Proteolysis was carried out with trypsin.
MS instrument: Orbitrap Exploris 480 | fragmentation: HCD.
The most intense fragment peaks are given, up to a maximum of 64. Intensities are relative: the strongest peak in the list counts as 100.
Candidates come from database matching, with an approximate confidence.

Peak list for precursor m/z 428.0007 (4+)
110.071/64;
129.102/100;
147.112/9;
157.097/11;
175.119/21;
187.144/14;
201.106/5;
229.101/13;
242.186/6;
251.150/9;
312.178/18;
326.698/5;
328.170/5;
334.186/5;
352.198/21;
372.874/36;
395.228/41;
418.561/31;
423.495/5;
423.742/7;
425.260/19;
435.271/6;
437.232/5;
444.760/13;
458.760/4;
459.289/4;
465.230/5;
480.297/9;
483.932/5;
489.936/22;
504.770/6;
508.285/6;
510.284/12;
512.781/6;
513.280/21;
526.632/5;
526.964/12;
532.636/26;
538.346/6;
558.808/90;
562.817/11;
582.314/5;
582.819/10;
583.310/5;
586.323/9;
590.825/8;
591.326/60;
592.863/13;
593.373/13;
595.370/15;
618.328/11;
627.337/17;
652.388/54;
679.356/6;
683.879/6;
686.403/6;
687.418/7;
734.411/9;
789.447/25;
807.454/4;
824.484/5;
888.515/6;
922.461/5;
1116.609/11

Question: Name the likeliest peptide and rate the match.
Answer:
- LKTLHPMVHGGLLHR | very strong, 99%

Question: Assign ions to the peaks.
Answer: {"110.07": "H immonium", "175.12": "y1", "201.11": "internal-PM-CO", "229.10": "internal-PM", "242.19": "b2", "251.15": "internal-LH", "312.18": "y2", "326.70": "y6++", "328.17": "internal-PMV", "334.19": "internal-TLH-H2O", "352.20": "internal-TLH", "372.87": "y10+++", "395.23": "y7++", "418.56": "y11+++", "423.50": "p-H2O++++", "423.74": "p-NH3++++", "425.26": "y3", "444.76": "y8++", "465.23": "internal-HPMV", "489.94": "y13+++", "510.28": "y9++", "532.64": "y14+++", "538.35": "y4", "558.81": "y10++", "586.32": "b11++", "593.37": "b5", "595.37": "y5", "627.34": "y11++", "652.39": "y6", "683.88": "y12++", "789.45": "y7", "888.52": "y8", "1116.61": "y10"}

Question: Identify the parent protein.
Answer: Bifunctional purine biosynthesis protein PurH (purH, B2URE6), residues 64 to 78.